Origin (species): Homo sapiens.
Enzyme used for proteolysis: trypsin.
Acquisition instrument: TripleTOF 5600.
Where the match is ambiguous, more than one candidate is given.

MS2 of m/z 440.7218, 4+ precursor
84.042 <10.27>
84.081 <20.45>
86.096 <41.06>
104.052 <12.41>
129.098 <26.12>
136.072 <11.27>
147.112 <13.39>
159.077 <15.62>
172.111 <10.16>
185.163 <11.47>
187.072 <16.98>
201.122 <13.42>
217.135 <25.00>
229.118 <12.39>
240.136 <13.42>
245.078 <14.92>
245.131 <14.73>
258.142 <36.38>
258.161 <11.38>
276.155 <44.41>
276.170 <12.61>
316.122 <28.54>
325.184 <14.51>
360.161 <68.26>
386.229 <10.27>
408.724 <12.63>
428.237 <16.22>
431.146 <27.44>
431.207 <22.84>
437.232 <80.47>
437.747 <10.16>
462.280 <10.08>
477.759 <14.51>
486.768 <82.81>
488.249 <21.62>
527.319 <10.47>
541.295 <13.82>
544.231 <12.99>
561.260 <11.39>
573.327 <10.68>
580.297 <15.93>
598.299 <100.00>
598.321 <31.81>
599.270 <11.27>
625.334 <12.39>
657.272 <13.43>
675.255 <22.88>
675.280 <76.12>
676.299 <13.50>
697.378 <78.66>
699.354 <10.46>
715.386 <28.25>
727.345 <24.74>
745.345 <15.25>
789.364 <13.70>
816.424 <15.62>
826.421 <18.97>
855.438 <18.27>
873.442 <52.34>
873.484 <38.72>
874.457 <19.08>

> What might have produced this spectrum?
MLDAEDIVGTARPDEK, probability 99%

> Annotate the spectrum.
147.112 is y1+; 276.155 is y2+; 715.386 is y6+; 816.424 is y7+; 873.442 is y8+; 437.232 is y8++; 486.768 is y9++; 245.131 is b2+; 360.161 is b3+; 675.255 is b6+; 258.142 is y2-H2O+; 855.438 is y8-H2O+; 477.759 is y9-H2O++; 217.135 is a2+; 84.081 is imm(K-NH3); 86.096 is imm(L/I); 104.052 is imm(M)